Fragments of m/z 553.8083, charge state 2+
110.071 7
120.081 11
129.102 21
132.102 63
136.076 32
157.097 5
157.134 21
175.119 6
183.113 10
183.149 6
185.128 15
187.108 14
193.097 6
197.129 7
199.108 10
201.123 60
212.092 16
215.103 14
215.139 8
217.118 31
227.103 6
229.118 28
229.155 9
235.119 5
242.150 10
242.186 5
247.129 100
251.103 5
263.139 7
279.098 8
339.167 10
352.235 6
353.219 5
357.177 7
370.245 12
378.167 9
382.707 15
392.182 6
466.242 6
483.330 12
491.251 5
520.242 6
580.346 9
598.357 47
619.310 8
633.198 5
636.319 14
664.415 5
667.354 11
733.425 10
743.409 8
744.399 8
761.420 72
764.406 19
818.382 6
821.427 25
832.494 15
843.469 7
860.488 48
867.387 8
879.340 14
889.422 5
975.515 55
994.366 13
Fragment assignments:
132.102 y1
136.076 Imm-Y
187.108 int(VD-CO)
215.103 int(VD)
229.118 y2-H2O
242.150 int(LQ)
242.186 b2
247.129 y2
251.103 int(DY-CO)
263.139 int(YV)
279.098 int(DY)
352.235 b3-H2O
353.219 b3-NH3
357.177 int(QLD)
370.245 b3
378.167 int(DYV)
392.182 int(LDY)
483.330 b4
491.251 y4-H2O
520.242 int(QLDY)
580.346 b5-H2O
598.357 b5
733.425 a6
743.409 b6-H2O
744.399 b6-NH3
761.420 b6
832.494 a7
843.469 b7-NH3
860.488 b7
975.515 b8
Proposed peptides:
* KLQLDYVDL, secure
Modifications: none
Monoisotopic mass: 1105.6019 Da
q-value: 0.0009
Source protein: Aldo-keto reductase family 1 member C4 (AKR1C4, P17516)
Species: Homo sapiens
Peptide ends: one end was not made by the enzyme
Order taken from the database: K1-L2

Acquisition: Sample organism: Homo sapiens. Digestion enzyme: trypsin. Peptides were fragmented with HCD and the spectra were recorded on Orbitrap Fusion Lumos.